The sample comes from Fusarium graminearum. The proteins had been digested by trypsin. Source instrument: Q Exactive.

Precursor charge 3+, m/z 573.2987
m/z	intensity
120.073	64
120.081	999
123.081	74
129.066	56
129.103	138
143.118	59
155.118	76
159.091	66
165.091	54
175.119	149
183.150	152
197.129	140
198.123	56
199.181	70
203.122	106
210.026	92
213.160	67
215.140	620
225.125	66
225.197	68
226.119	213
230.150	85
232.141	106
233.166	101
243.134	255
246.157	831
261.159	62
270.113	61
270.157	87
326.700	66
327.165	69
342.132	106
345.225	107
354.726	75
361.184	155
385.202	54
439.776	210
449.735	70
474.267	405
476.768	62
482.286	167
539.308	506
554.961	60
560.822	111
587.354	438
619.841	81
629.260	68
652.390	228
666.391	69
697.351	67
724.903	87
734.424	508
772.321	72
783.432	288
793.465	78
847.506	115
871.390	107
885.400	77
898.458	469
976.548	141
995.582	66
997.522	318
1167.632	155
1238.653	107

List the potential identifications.
- VMGPDEIELFLIDAR - firm

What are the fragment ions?
ion	m/z
y1+	175.119
y2+	246.157
y3+	361.184
y4+	474.267
y5+	587.354
y6+	734.424
y7+	847.506
y8+	976.548
b6+	629.260
b8+	871.390
a2+	203.122
int(PDE)	342.132
Imm-F	120.081
Likely interfering peptide: ELFPQTKPLAGIVDMLGHLGR/4 at m/z 573.82, with y2+ 232.141, b2+ 243.134, y3+ 345.225, y4+ 482.286, y5+ 539.308, y6+ 652.390, y7+ 783.432, y8+ 898.458, y9+ 997.522, y11+ 1167.632